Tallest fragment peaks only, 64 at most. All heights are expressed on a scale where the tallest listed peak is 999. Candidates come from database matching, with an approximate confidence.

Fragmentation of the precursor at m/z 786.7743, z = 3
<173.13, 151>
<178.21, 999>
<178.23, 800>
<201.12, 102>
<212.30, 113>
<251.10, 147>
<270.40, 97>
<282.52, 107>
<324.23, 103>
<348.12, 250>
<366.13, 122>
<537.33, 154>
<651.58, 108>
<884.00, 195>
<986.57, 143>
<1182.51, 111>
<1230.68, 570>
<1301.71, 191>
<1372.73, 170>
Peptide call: DYSLLPLLAAAPQVGEK(gg)IAFK (0.80) or DYSLLPLLAAAPQVGEKIAFK(gg) (0.10)
Positional isomers that this scan does not fully resolve.
Taxon: Homo sapiens
Measured neutral mass: 2357.301 Da
Peak labels, assuming the first: 251.10 -> a2, 348.12 -> b3-H2O, 366.13 -> b3, 884.00 -> y16++, 986.57 -> b9, 1230.68 -> y10, 1301.71 -> y11, 1372.73 -> y12

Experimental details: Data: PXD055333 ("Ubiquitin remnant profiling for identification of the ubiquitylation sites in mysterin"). The sample material stems from Homo sapiens. Sample conditions: strain: HEK293T; material: cells; genotype: mysterin wild type overexpression; extract: K-ε-GG ubiquitin remnant peptide enrichment. Enzyme: trypsin. Data were collected with HCD fragmentation on Orbitrap Fusion Lumos.